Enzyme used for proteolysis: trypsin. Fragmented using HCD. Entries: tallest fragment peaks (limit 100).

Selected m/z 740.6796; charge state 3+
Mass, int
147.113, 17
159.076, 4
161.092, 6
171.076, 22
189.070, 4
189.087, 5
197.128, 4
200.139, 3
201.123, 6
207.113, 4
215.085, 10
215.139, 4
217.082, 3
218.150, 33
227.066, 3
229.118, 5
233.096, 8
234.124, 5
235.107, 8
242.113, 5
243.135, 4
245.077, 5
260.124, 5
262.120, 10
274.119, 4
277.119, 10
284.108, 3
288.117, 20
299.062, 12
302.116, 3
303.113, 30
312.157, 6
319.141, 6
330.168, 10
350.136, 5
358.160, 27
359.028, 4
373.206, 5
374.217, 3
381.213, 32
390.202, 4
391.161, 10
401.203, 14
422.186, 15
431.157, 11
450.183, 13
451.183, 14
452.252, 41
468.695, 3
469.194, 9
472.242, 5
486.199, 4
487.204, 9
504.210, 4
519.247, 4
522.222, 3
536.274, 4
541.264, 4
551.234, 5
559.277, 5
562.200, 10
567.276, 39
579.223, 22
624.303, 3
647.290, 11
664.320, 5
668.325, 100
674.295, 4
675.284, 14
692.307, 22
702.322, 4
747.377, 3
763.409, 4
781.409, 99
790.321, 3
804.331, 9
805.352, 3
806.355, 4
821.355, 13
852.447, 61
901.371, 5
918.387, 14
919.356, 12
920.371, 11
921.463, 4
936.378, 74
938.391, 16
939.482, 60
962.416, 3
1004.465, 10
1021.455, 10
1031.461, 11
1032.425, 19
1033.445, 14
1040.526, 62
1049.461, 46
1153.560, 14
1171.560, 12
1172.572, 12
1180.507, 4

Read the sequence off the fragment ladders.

With a charge of 3+, the precursor at m/z 740.6796 amounts to 2219.017 Da as a neutral molecule.

y ions: C-terminus first, starting mass water plus a proton (19.018):
y1 147.113: +128.095 = K
y2 218.150: +71.037 = A
y3 381.213: +163.063 = Y
y4 452.252: +71.039 = A
y5 567.276: +115.024 = D
y6 668.325: +101.049 = T
y7 781.409: +113.084 = L/I
y8 852.447: +71.038 = A
y9 939.482: +87.035 = S
y10 1040.526: +101.044 = T
y11 1171.560: +131.034 = M
MH+ - last y ion: 1048.46 = an unassigned stretch

Series: b; read from: N-terminus; start: a proton (1.007):
b2 189.070: +188.063 = a gap that could be G + M, or S + T
b3 303.113: +114.043 = N
b4 450.183: +147.070 = F
b5 579.223: +129.040 = E
b6 692.307: +113.084 = L/I
b7 821.355: +129.048 = E
b8 936.378: +115.023 = D
b9 1049.461: +113.083 = L/I
b10 1180.507: +131.046 = M

From these steps alone: <gap 188.063>NFELEDLMTSALTDAYAK. L is written for L/I.

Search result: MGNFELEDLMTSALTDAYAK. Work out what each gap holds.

MG accounts for the 188.063 gap (calc. 188.062).
Its calculated mass is 2219.013 Da, and the precursor gives 2219.017.

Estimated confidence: 0.99
Fragment ions: 668.325 y6, 781.409 y7, 936.378 b8, 1040.526 y10, 852.447 y8, 939.482 y9, 1049.461 b9, 452.252 y4, 567.276 y5, 218.150 y2, 381.213 y3, 303.113 b3, 358.160 int LED, 579.223 b5, 171.076 int TS-H2O, 692.307 b6, 288.117 int TDA, 1032.425 b9-NH3, 147.113 y1, 422.186 a4, 675.284 b6-NH3, 1153.560 y11-H2O, 401.203 int ALTD, 451.183 int TDAY, 821.355 b7, 450.183 b4, 919.356 b8-NH3, 1172.572 y11 M+1, 1171.560 y11, 215.085 int MT-H2O, 277.119 int FE, 562.200 b5-NH3, 262.120 int NF, 391.161 int NFE, 330.168 int LTD, 804.331 b7-NH3, 487.204 int ELED, 233.096 int MT, 235.107 int AY, 319.141 int GNF, 201.123 y2-NH3, 312.157 int LTD-H2O, 161.092 int TS-CO, 245.077 int ED, 189.087 int TS, 260.124 int TSA, 350.136 int DAY, 229.118 int DL, 234.124 int NF-CO, 242.113 int TSA-H2O, 373.206 int TSAL, 390.202 int FEL, 1180.507 b10, 215.139 int LT, 159.076 int SA, 674.295 b6-H2O, 207.113 int AY-CO, 189.070 b2, 243.135 int EL, 519.247 int FELE, 921.463 y9-H2O, 197.128 int LT-H2O, 217.082 int TD, 227.066 int ED-H2O, 200.139 y2-H2O